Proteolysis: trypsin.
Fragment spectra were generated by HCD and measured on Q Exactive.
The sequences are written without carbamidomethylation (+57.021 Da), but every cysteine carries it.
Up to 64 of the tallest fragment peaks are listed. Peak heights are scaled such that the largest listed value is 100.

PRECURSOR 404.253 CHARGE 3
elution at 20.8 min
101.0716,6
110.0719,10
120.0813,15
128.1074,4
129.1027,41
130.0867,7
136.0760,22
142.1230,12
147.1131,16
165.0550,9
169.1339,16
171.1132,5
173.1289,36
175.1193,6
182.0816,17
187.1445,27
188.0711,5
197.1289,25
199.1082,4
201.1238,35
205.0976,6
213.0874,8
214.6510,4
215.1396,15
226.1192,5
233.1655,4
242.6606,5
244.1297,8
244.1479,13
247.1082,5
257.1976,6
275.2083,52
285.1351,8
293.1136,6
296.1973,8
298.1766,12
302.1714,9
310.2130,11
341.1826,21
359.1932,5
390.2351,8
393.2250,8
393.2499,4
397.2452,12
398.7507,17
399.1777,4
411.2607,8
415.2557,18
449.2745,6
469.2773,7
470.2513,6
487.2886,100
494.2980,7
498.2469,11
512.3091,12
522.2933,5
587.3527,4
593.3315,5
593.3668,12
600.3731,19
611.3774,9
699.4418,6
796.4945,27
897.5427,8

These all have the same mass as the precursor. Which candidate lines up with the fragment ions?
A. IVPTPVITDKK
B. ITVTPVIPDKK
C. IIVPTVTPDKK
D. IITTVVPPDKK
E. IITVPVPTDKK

B. Matches (b and y ions) = 5 for A, 15 for B, 5 for C, 5 for D and 3 for E.

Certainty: 99%
What each peak is:
y_1-H2O: 129.1027
y_1-NH3: 130.0867
y_1: 147.1131
int TP-CO: 171.1132
int TV-CO: 173.1289
a_2: 187.1445
b_2-H2O: 197.1289
int TP: 199.1082
int TV: 201.1238
int PD: 213.0874
b_2: 215.1396
int DK: 244.1297
y_4^2: 244.1479
y_2-H2O: 257.1976
y_2: 275.2083
b_3-H2O: 296.1973
int VTP: 298.1766
int TVT: 302.1714
int PVI: 310.2130
int PDK: 341.1826
y_3: 390.2351
b_4-H2O: 397.2452
y_7^2: 398.7507
int TPVI: 411.2607
b_4: 415.2557
y_8^2: 449.2745
y_4-H2O: 469.2773
y_4: 487.2886
b_5-H2O: 494.2980
b_5: 512.3091
int PVIPD: 522.2933
b_6-H2O: 593.3668
y_5: 600.3731
b_6: 611.3774
y_6: 699.4418
y_7: 796.4945
y_8: 897.5427